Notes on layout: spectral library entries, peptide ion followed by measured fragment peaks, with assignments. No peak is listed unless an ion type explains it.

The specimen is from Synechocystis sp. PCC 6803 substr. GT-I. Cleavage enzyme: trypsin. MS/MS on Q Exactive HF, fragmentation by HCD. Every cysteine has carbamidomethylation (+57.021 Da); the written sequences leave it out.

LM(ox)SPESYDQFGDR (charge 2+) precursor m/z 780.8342
1300.544; 100 <y11>
1282.531; 7 <y11-H2O>
1213.511; 91 <y10>
1116.456; 13 <y9>
1098.443; 6 <y9-H2O>
987.414; 36 <y8>
900.384; 17 <y7>
748.837; 10 <precursor-CH4SO²⁺>
737.319; 17 <y6>
715.291; 2 <y12-H2O²⁺>
650.777; 14 <y11²⁺>
641.768; 13 <y11-H2O²⁺>
622.295; 20 <y5>
607.260; 28 <y10²⁺>
605.268; 3 <y5-NH3>
598.254; 4 <y10-H2O²⁺>
574.251; 2 <b5>
494.235; 8 <y4>
401.166; 2 <internal SPES>
348.158; 28 <b3>
347.167; 12 <y3>
330.148; 3 <b3-H2O>
320.166; 2 <a3>
314.135; 12 <internal SPE>
296.124; 11 <internal SPE-H2O>
284.160; 14 <b3-CH4SO>
261.127; 52 <b2>
235.074; 9 <internal M(ox)S>
227.103; 8 <internal PE>
207.080; 3 <internal M(ox)S-CO>
199.108; 8 <internal PE-CO>
197.128; 13 <b2-CH4SO>
185.092; 3 <internal SP>
175.119; 18 <y1>
167.082; 2 <internal SP-H2O>
157.097; 3 <internal SP-CO>
Certainty: confident